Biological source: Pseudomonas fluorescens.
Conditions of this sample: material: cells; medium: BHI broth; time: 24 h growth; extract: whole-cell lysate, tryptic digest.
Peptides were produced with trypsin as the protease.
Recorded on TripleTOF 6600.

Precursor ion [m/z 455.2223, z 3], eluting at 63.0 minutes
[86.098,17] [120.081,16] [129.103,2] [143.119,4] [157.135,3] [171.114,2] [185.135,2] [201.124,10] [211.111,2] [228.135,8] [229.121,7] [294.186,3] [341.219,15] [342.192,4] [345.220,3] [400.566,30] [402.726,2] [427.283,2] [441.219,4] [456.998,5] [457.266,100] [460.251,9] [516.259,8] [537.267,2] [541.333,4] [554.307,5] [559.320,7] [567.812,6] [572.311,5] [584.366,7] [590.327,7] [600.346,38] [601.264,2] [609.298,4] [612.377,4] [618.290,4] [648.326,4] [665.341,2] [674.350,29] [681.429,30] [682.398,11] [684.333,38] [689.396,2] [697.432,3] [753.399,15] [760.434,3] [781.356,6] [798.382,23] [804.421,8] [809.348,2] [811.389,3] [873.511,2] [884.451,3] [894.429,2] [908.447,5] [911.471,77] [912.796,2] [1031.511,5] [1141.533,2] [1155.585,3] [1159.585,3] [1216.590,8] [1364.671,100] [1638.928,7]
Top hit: FGQFMAQLHER
Conf.: strong
Modifications: none; Chemical formula: C61H90N18O16S; Theoretical neutral mass: 1362.6503 Da; Precursor error: -3.8 ppm; Matched intensity: 12%; Observed mass: 1362.645 Da
Annotation:
immonium L/I: 86.10
immonium F: 120.08
y6: 753.40
y8++: 516.26
y10: 1216.59
y4: 554.31
y8: 1031.51
y3: 441.22
y7: 884.45
y9: 1159.59
y5-NH3: 665.34